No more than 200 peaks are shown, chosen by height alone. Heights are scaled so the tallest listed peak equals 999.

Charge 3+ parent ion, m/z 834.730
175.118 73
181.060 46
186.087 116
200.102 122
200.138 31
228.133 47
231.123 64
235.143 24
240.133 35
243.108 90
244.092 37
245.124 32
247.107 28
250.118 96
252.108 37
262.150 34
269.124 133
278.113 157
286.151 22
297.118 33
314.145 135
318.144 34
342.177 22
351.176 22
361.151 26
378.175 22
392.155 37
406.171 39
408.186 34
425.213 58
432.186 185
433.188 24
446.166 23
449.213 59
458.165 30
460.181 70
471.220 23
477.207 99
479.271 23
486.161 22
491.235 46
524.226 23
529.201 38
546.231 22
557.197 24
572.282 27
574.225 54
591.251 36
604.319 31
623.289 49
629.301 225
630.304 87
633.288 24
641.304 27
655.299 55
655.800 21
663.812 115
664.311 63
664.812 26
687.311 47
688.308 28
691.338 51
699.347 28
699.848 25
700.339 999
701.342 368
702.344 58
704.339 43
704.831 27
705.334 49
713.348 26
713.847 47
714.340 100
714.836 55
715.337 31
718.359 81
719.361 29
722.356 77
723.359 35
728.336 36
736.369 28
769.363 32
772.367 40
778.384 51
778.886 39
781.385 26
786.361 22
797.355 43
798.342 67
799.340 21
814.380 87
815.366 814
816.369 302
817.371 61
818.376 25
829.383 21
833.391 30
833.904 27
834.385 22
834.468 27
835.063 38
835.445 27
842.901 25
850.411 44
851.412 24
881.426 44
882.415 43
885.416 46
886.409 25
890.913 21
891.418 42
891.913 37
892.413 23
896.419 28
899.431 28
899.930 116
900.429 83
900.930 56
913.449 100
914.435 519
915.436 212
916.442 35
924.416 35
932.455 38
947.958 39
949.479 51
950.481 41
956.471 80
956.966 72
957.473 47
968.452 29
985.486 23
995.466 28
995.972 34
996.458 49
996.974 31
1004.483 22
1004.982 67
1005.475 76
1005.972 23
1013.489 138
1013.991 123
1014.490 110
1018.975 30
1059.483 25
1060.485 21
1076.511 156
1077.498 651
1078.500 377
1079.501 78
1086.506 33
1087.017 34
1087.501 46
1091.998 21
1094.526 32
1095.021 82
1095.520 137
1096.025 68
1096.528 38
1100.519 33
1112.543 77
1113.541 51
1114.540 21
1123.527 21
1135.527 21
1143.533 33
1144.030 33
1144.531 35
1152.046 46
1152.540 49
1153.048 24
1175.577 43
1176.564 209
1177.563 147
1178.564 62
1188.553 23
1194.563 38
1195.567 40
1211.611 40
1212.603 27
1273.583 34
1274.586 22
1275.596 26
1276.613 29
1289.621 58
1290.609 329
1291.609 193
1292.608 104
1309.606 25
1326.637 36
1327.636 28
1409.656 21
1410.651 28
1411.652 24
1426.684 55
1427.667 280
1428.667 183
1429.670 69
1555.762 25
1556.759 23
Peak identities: y1 (175.12), y2 (262.15), y3 (425.21), y4 (572.28), y5 (629.30), y6 (700.34), y7 (815.37), y7^2+ (408.19), y8 (914.44), y9 (1077.50), y10 (1176.56), y11 (1290.61), y12 (1427.67), y12^2+ (714.34), y13 (1555.76), y13^2+ (778.38), y14^2+ (842.90), y15^2+ (899.93), y16^2+ (956.47), y17^2+ (1013.49), y18^2+ (1095.02), y19^2+ (1152.05), b3 (200.10), b4 (314.15), b5 (477.21), b6 (591.25), b7 (704.34), b12^2+ (663.81), b13^2+ (713.35), y2-NH3 (245.12), y7-H2O (797.36), y7-NH3 (798.34), y8-H2O (896.42), y9-H2O (1059.48), y11-NH3 (1273.58), y12-H2O (1409.66), y12-NH3 (1410.65), y12-H2O^2+ (705.33), y15-H2O^2+ (890.91), y15-NH3^2+ (891.42), y16-NH3^2+ (947.96), y17-H2O^2+ (1004.48), y17-NH3^2+ (1004.98), y18-NH3^2+ (1086.51), y19-NH3^2+ (1143.53), b4-NH3 (297.12), b5-NH3 (460.18), b6-NH3 (574.23), b7-NH3 (687.31), b11-H2O (1194.56), b12-NH3^2+ (655.30), b13-NH3^2+ (704.83), b14-NH3^2+ (786.36), a4 (286.15), a5 (449.21), internal AN (186.09), internal NI-CO (200.14), internal NI (228.13), internal GAN (243.11), internal NE (244.09), internal NY-CO (250.12), internal HN (252.11), internal NY (278.11), internal NIN (342.18), internal HNV (351.18), internal NYN (392.16), internal GANY (406.17), internal NINE (471.22), internal KHNV (479.27), y5 M+1 (630.30), b12-NH3^2+ M+1 (655.80), b12^2+ M+1 (664.31), b12^2+ M+2 (664.81), b7-NH3 M+1 (688.31), y6 M+1 (701.34), y6 M+2 (702.34), y12^2+ M+1 (714.84), y12^2+ M+2 (715.34), y13^2+ M+1 (778.89), y7-NH3 M+1 (799.34), y7 M+1 (816.37), y7 M+2 (817.37), y7 M+3 (818.38), y15-NH3^2+ M+1 (891.91), y15-NH3^2+ M+2 (892.41), y15^2+ M+1 (900.43), y15^2+ M+2 (900.93), y8 M+1 (915.44), y8 M+2 (916.44), y16^2+ M+1 (956.97), y16^2+ M+2 (957.47), y17^2+ M+1 (1013.99), y17^2+ M+2 (1014.49), y9-H2O M+1 (1060.49), y9 M+1 (1078.50), y9 M+2 (1079.50), y18-NH3^2+ M+1 (1087.02), y18^2+ M+1 (1095.52), y18^2+ M+2 (1096.03), y18^2+ M+3 (1096.53), y19-NH3^2+ M+1 (1144.03), y19-NH3^2+ M+2 (1144.53), y19^2+ M+1 (1152.54), y19^2+ M+2 (1153.05), y10 M+1 (1177.56), y10 M+2 (1178.56), b11-H2O M+1 (1195.57), y11-NH3 M+1 (1274.59), y11-NH3 M+2 (1275.60), y11 M+1 (1291.61), y11 M+2 (1292.61), y12-NH3 M+1 (1411.65), y12 M+1 (1428.67), y12 M+2 (1429.67), y13 M+1 (1556.76)
ID: AGANYNINEKHNVYVN[Deamidated]AGFYSR (high, 98%)
Elemental formula: C111H160N32O35
Explained intensity: 76%
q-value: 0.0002
Taxon: Flavobacterium johnsoniae
Precursor neutral mass: 2501.168 Da
Residues whose order the peaks leave open: A1-A3

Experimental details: Organism(s): Flavobacterium johnsoniae UW101. Conditions of this sample: strain: UW101; extract: SDS-PAGE gel bands, trypsin digest. The enzyme used for digestion was trypsin. Instrument for these spectra: Orbitrap Fusion Lumos.